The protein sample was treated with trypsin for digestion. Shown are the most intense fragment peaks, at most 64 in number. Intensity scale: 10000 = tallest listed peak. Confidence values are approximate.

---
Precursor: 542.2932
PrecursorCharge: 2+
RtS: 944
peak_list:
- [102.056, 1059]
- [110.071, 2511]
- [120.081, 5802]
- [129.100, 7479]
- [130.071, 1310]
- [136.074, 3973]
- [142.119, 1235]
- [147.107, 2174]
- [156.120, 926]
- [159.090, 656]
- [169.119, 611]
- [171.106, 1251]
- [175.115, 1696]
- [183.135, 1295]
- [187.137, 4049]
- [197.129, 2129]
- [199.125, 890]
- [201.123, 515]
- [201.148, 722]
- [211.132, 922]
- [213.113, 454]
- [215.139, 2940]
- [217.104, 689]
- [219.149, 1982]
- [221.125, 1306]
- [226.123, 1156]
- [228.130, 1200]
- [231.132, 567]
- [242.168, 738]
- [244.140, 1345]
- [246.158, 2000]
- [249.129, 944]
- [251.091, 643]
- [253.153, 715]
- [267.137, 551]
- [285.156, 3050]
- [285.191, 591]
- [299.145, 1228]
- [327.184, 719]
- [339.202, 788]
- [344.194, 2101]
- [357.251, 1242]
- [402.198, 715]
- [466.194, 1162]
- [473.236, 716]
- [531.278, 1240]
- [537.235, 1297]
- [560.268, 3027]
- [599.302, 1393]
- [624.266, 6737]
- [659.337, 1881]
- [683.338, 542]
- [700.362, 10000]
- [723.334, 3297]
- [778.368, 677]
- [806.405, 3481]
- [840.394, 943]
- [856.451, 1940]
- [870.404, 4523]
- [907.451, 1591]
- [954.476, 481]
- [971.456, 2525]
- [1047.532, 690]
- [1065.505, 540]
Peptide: INGVPIEDAR (probable, 90%)
Mods: none | Chemical formula: C46H78N14O16 | Precursor error: -0.2 ppm | Matched intensity: 17% | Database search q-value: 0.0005 | Order not fixed by the main ion series: I1-N2, P5-D8, A9-R10
Peaks accounted for:
y6 700.362
b3 285.156
y2 246.158
y8 856.451
b2 228.130
imm E 102.056
y6-17 683.338
Further peaks fit a co-eluting peptide: ITFVSAGM[Oxidation]DK (2+, m/z 542.77): b2 215.139, y4 466.194, y5 537.235, y6 624.266, y7 723.334, y8 870.404, y9 971.456